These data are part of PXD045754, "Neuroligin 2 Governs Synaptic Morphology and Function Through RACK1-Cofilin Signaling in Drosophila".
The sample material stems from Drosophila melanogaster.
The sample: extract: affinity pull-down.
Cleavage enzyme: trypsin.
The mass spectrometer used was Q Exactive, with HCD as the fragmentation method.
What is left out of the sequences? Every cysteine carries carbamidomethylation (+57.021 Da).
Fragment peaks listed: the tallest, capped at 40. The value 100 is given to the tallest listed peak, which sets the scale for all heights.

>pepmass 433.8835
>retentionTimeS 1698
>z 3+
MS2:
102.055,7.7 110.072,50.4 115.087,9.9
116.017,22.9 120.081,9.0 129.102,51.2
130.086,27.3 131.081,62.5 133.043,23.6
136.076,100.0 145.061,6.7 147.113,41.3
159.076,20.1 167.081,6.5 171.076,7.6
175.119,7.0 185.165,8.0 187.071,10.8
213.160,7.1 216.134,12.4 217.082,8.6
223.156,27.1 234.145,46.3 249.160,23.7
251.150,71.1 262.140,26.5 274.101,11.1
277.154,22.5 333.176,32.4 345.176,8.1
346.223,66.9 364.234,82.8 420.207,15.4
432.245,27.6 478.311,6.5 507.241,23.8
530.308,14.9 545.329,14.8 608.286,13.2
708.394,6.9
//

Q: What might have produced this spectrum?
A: HLIPCATSGESK
Conf.: high

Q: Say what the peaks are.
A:
mz,ion
102.055,immonium E
110.072,immonium H
129.102,y(1)-H2O+
130.086,y(1)-NH3+
133.043,immonium C(cam)
145.061,internal-SG
147.113,y(1)+
159.076,internal-GE-CO
187.071,internal-GE
216.134,y(2)-H2O+
217.082,internal-ES
223.156,a(2)+
234.145,y(2)+
251.150,b(2)+
274.101,internal-SGE
345.176,y(3)-H2O+
346.223,b(3)-H2O+
364.234,b(3)+
420.207,y(4)+
507.241,y(5)+
608.286,y(6)+

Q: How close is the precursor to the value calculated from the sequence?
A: We calculate m/z 433.8836, so the error is -0.2 ppm.

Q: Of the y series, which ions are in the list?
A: y1, y2, y4, y5 and y6.

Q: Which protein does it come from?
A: 14-3-3 protein epsilon (14-3-3epsilon, P92177), residues 107 to 118; it is shared, with other genes numbering 1.

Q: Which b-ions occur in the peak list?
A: b2 and b3.